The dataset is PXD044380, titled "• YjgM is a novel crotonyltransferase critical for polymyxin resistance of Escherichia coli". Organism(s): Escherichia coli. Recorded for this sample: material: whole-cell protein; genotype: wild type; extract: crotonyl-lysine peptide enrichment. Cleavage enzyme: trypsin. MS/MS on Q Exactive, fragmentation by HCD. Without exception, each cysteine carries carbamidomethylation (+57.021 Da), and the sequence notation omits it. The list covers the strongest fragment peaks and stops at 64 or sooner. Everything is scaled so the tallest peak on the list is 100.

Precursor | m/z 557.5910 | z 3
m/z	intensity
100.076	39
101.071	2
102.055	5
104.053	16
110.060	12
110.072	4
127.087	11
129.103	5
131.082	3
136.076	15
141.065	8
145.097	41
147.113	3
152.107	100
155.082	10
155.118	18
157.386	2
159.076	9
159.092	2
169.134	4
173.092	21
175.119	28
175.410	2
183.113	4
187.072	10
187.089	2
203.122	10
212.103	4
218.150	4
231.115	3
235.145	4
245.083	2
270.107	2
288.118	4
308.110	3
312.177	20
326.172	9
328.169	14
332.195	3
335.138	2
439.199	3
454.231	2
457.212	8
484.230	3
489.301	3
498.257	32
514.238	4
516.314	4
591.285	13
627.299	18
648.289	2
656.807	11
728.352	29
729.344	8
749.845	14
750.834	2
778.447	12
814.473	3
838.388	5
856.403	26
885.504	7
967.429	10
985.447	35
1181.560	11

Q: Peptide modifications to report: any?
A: Yes. The peptide carries the following: crotonylation on K6.

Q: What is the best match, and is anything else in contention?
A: ATGEMK[+68.0262]EQTEWHR
How sure: 99%
Other candidates: none

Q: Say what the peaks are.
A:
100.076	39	n/a
101.071	2	imm. Q
102.055	5	imm. E
104.053	16	imm. M
110.060	12	n/a
110.072	4	imm. H
127.087	11	n/a
129.103	5	n/a
131.082	3	int(TG-CO)
136.076	15	n/a
141.065	8	int(TG-H2O)
145.097	41	a2
147.113	3	n/a
152.107	100	n/a
155.082	10	b2-H2O
155.118	18	n/a
157.386	2	n/a
159.076	9	int(TG)
159.092	2	imm. W
169.134	4	n/a
173.092	21	b2
175.119	28	y1
175.410	2	n/a
183.113	4	n/a
187.072	10	int(GE)
187.089	2	n/a
203.122	10	n/a
212.103	4	b3-H2O
218.150	4	n/a
231.115	3	n/a
235.145	4	n/a
245.083	2	n/a
270.107	2	int(TGE-H2O)
288.118	4	int(TGE)
308.110	3	n/a
312.177	20	y2
326.172	9	int(K[+68.0262]E)
328.169	14	int(MK[+68.0262])
332.195	3	n/a
335.138	2	n/a
439.199	3	int(EMK[+68.0262]-H2O)
454.231	2	int(K[+68.0262]EQ)
457.212	8	int(EMK[+68.0262])
484.230	3	n/a
489.301	3	n/a
498.257	32	y3
514.238	4	n/a
516.314	4	n/a
591.285	13	y8++
627.299	18	y4
648.289	2	y9-NH3++
656.807	11	y9++
728.352	29	y5
729.344	8	n/a
749.845	14	y11++
750.834	2	n/a
778.447	12	n/a
814.473	3	n/a
838.388	5	y6-H2O
856.403	26	y6
885.504	7	n/a
967.429	10	y7-H2O
985.447	35	y7
1181.560	11	y8

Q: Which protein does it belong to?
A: Single-stranded DNA-binding protein (ssb, P0AGE2), residues 45 to 57.

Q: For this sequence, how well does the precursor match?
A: The computed m/z is 557.5912; the error is therefore -0.4 ppm.

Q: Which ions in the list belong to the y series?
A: y1, y2, y3, y4, y5, y6, y7, y8, y9 and y11.